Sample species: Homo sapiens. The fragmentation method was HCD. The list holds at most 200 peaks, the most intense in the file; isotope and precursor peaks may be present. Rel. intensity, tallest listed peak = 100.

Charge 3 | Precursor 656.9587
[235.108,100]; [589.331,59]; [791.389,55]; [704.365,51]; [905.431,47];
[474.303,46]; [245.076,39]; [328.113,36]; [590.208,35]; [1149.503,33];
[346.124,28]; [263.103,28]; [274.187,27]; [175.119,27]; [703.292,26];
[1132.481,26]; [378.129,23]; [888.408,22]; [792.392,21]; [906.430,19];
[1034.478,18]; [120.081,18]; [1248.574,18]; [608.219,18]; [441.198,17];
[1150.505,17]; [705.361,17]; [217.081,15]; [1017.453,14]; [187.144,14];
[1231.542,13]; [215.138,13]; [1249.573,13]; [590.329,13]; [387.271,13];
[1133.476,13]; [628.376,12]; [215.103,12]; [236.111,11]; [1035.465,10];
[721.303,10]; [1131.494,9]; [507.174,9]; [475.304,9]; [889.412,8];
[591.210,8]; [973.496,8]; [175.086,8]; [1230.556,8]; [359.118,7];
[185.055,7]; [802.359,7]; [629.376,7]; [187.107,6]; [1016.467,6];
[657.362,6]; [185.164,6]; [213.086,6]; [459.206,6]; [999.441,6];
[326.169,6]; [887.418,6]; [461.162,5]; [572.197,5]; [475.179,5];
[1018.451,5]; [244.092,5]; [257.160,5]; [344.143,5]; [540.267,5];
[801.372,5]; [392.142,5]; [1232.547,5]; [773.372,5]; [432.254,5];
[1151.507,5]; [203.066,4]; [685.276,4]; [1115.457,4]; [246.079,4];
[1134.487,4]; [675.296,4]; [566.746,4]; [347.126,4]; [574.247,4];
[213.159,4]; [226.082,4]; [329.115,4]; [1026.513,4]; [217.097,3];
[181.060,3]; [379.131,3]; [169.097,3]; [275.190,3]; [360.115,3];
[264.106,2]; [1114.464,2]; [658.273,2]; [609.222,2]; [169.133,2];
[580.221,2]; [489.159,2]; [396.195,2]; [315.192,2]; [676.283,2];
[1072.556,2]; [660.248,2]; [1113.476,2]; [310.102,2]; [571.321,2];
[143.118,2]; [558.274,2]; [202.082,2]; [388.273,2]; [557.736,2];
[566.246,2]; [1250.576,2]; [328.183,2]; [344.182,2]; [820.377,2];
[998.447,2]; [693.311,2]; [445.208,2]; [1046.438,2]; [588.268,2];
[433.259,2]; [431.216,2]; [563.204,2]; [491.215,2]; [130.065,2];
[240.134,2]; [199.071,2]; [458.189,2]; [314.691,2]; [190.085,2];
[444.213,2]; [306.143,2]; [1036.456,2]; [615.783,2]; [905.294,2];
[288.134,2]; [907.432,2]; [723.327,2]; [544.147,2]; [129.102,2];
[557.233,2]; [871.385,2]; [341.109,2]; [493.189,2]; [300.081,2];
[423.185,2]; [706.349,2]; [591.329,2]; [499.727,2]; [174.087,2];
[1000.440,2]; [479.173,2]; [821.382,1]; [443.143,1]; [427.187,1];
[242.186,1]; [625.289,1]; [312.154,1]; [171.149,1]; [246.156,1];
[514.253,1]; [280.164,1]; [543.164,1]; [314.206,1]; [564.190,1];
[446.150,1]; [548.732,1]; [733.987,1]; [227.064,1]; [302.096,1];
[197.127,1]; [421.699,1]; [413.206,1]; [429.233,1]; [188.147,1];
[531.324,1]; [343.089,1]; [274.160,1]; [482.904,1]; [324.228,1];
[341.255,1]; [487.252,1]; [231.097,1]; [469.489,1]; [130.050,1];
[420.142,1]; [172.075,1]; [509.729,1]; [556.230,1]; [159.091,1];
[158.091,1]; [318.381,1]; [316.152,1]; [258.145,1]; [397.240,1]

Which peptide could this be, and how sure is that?
DFDETIVDENSDDSIVR (prob. 99%)

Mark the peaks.
120.081: imm(F)
158.091: y1-NH3
174.087: int NS-CO
175.119: y1
185.055: int SD-H2O
185.164: int IV-CO
187.107: int VD-CO
187.144: int TI-CO
188.147: int TI-CO 13C
197.127: int TI-H2O
202.082: int NS
203.066: int SD
213.086: int ET-H2O
213.159: int IV
215.103: int VD
215.138: int TI
217.081: int DE-CO
226.082: int EN-H2O
227.064: int DE-H2O
231.097: int ET
235.108: a2
236.111: a2 13C
244.092: int EN
245.076: int DE
246.079: int DE 13C
257.160: y2-NH3
263.103: b2
264.106: b2 13C
274.187: y2
275.190: y2 13C
314.206: int TIV
316.152: int DSI
326.169: int ETI-H2O
328.113: int DET-H2O
329.115: int DET-H2O 13C
341.109: int DEN-H2O
344.143: int VDE
344.182: int ETI
346.124: int DET
347.126: int DET 13C
359.118: int DEN
360.115: b3-H2O
378.129: b3
379.131: b3 13C
387.271: y3
388.273: y3 13C
392.142: int FDE
396.195: y7++
429.233: int TIVD
444.213: y8-H2O++
446.150: int DENS
458.189: int VDEN
459.206: int DETI
474.303: y4
475.304: y4 13C
479.173: a4
489.159: b4-H2O
493.189: int FDET
507.174: b4
566.246: y10-H2O++
566.746: y10-NH3++
571.321: y5-H2O
580.221: a5
589.331: y5
590.208: b5-H2O
590.329: y5 13C
591.210: b5-H2O 13C
591.329: y5 13C2
608.219: b5
609.222: b5 13C
615.783: y11-H2O++
693.311: a6
703.292: b6-H2O
721.303: b6
773.372: y7-H2O
791.389: y7
792.392: y7 13C
802.359: b7-H2O
820.377: b7
821.382: b7 13C
887.418: y8-H2O
888.408: y8-NH3
889.412: y8-NH3 13C
905.431: y8
906.430: y8 13C
907.432: y8 13C2
1016.467: y9-H2O
1017.453: y9-NH3
1018.451: y9-NH3 13C
1034.478: y9
1046.438: b9-H2O
1131.494: y10-H2O
1132.481: y10-NH3
1133.476: y10-NH3 13C
1134.487: y10-NH3 13C2
1149.503: y10
1150.505: y10 13C
1151.507: y10 13C2
1230.556: y11-H2O
1231.542: y11-NH3
1232.547: y11-NH3 13C
1248.574: y11
1249.573: y11 13C
1250.576: y11 13C2

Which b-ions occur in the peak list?
b2, b3, b4, b5, b6 and b7.